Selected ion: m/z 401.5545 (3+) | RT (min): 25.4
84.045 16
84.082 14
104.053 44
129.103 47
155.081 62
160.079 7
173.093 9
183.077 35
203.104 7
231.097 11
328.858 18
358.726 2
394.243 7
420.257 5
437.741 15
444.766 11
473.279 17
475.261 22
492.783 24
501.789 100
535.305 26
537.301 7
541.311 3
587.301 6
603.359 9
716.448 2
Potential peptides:
1. EAGGTALKGDRK, 0.99
Modifications: none
Bonds covered: 8 of 11
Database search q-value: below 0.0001
From protein: Delta-aminolevulinic acid dehydratase (hemB, Q88IT6)
Species: Pseudomonas putida
Observed mass: 1201.642 Da
Order not fixed by the main ion series: G9-K12
Fragment matches: y4+ at 475.261; y5+ +K at 603.359; y6+ +L at 716.448; y6++ at 358.726; y7++ +A at 394.243; y8++ +T at 444.766; y9++ +G at 473.279; y10++ +G at 501.789; y11++ +A at 537.301; y1-H2O+ at 129.103; y10-H2O++ at 492.783; b2-H2O+ at 183.077; a2+ at 173.093; imm E-H2O at 84.045; imm K-NH3 at 84.082

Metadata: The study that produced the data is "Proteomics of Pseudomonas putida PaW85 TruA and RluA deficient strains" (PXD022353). This one is from Pseudomonas putida KT2440. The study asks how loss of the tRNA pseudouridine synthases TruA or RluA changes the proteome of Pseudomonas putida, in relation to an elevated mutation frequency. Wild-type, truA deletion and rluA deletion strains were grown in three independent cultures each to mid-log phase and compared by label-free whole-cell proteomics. The protein sample was treated with trypsin for digestion. Acquisition instrument: LTQ Orbitrap XL.